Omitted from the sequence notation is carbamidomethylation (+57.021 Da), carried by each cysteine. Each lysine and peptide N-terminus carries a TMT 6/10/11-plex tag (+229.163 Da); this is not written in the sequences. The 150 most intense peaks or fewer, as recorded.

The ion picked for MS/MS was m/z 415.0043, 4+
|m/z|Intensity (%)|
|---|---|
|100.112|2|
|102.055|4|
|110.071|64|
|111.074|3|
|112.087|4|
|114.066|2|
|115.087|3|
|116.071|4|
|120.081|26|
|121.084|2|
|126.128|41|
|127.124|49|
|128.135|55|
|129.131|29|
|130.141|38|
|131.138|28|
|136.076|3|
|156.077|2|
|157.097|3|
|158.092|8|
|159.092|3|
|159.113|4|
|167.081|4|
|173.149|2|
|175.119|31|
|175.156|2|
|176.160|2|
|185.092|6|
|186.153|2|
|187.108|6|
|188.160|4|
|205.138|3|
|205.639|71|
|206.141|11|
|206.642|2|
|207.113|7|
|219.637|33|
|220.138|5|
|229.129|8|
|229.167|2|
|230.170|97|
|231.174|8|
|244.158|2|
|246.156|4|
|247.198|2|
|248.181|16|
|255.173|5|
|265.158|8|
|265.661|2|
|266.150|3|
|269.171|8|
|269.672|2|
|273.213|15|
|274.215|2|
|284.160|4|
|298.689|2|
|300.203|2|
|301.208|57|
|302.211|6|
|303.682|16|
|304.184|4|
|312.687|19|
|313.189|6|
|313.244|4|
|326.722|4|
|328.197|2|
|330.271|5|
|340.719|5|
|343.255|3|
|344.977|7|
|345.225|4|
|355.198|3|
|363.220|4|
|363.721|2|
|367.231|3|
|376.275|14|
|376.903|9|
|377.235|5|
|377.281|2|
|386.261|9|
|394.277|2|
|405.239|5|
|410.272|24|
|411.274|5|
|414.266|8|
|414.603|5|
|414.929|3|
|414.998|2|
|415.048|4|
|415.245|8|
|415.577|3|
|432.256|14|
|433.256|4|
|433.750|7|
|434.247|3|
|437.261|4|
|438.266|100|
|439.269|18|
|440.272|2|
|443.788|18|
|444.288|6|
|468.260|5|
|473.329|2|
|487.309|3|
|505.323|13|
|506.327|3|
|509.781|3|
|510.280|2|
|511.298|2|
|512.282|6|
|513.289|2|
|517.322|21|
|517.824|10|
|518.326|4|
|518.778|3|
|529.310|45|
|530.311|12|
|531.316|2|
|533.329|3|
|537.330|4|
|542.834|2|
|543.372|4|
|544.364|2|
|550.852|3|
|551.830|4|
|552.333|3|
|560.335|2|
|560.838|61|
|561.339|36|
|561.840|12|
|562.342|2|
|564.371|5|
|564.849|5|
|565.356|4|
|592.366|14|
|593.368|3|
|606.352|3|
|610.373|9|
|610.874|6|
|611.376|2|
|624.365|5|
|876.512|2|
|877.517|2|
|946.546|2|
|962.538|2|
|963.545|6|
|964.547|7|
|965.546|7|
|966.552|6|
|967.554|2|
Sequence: AHVSFKPSVAR (very strong)
Chemical formula: C70[13C]8H127N19[15N]2O18
Theoretical neutral mass: 1655.9877 Da
Share of listed intensity explained: 77%
Residues the ladder does not order: none
Fragment matches: 110.071 -> imm(H) | 111.074 -> imm(H) isotope | 112.087 -> imm(R-NH3) | 120.081 -> imm(F) | 121.084 -> imm(F) isotope | 126.128 -> tag reporter | 127.124 -> tag reporter | 128.135 -> tag reporter | 129.131 -> tag reporter | 130.141 -> tag reporter | 131.138 -> tag reporter | 157.097 -> int PS-CO | 158.092 -> y1-NH3 | 159.113 -> int VS-CO | 167.081 -> int PS-H2O | 175.119 -> y1 | 185.092 -> int PS | 187.108 -> int VS | 219.637 -> b2^2+ | 220.138 -> b2^2+ isotope | 229.129 -> y2-NH3 | 230.170 -> tag ion | 231.174 -> tag ion isotope | 246.156 -> y2 | 265.158 -> y5^2+ | 265.661 -> y5^2+ isotope | 266.150 -> int PSV-H2O | 269.171 -> b3^2+ | 269.672 -> b3^2+ isotope | 273.213 -> a1 | 274.215 -> a1 isotope | 284.160 -> int PSV | 301.208 -> b1 | 302.211 -> b1 isotope | 303.682 -> b4-H2O^2+ | 304.184 -> b4-H2O^2+ isotope | 312.687 -> b4^2+ | 313.189 -> b4^2+ isotope | 328.197 -> y3-NH3 | 345.225 -> y3 | 355.198 -> int PSVA | 376.903 -> b6^3+ | 377.235 -> b6^3+ isotope | 410.272 -> a2 | 411.274 -> a2 isotope | 432.256 -> y4 | 433.256 -> y4 isotope | 438.266 -> b2 | 439.269 -> b2 isotope | 440.272 -> b2 2nd isotope | 443.788 -> y6^2+ | 444.288 -> y6^2+ isotope | 511.298 -> y5-H2O | 512.282 -> y5-NH3 | 513.289 -> y5-NH3 isotope | 517.322 -> y7^2+ | 517.824 -> y7^2+ isotope | 518.326 -> y7^2+ 2nd isotope | 529.310 -> y5 | 530.311 -> y5 isotope | 531.316 -> y5 2nd isotope | 537.330 -> b3 | 551.830 -> y8-H2O^2+ | 552.333 -> y8-H2O^2+ isotope | 560.838 -> y8^2+ | 561.339 -> y8^2+ isotope | 561.840 -> y8^2+ 2nd isotope | 562.342 -> y8^2+ 3rd isotope | 564.849 -> b6^2+ | 565.356 -> b6^2+ isotope | 592.366 -> int SFK | 593.368 -> int SFK isotope | 606.352 -> b4-H2O | 610.373 -> y9^2+ | 610.874 -> y9^2+ isotope | 611.376 -> y9^2+ 2nd isotope | 624.365 -> b4

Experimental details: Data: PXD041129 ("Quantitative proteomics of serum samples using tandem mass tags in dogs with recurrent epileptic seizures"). Derived from Canis lupus. Experimental condition: material: serum. Proteins were proteolysed with trypsin. Acquisition was done on Q Exactive.